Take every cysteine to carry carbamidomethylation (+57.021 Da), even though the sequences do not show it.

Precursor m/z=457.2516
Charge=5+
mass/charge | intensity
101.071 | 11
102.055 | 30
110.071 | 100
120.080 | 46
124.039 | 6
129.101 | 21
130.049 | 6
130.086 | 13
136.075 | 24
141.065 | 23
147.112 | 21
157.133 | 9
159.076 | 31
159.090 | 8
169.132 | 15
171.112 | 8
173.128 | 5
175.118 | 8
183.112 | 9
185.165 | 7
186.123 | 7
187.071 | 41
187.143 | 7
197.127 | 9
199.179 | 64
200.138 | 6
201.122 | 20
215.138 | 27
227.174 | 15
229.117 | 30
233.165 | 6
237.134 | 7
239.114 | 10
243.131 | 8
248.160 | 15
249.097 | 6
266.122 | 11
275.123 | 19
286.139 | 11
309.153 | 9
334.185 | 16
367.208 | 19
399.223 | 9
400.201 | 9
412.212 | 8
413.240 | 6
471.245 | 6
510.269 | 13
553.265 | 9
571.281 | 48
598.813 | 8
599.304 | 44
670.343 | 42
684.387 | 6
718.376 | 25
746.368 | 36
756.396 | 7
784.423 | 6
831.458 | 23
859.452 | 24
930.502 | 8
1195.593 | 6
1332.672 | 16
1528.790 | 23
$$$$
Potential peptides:
  IIGEVELPVHHQFLVGEHTK - high
Mods: none
Chemical formula: C105H164N28O29
Monoisotopic mass: 2281.2219 Da
Error: -0.1 ppm
Share of listed intensity explained: 77%
Assignments: 147.112 -> y1 +K | 248.160 -> y2 +T | 571.281 -> y5 +GEH | 286.139 -> y5++ | 670.343 -> y6 +V | 930.502 -> y8 +FL | 1332.672 -> y11 +HHQ | 1528.790 -> y13 +PV | 510.269 -> y13+++ | 227.174 -> b2 +II | 413.240 -> b4 +GE | 129.101 -> y1-H2O | 130.086 -> y1-NH3 | 367.208 -> y3-H2O | 553.265 -> y5-H2O | 756.396 -> y13-NH3++ | 199.179 -> a2 | 159.076 -> int GE-CO | 169.132 -> int PV-CO | 171.112 -> int IG | 187.071 -> int GE | 197.127 -> int PV | 201.122 -> int EV-CO | 215.138 -> int EL-CO | 229.117 -> int EV | 237.134 -> int VH | 239.114 -> int HT | 243.131 -> int EL | 266.122 -> int HQ | 275.123 -> int HH | 334.185 -> int PVH | 399.223 -> int IGEV | 471.245 -> int EVEL | 599.304 -> int PVHHQ | 746.368 -> int PVHHQF | 101.071 -> Imm-Q | 102.055 -> Imm-E | 110.071 -> Imm-H | 120.080 -> Imm-F

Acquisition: The digestion used trypsin. For these measurements the instrument was Q Exactive. Fragment peaks have been charge-reduced to 1+ wherever their charge could be determined.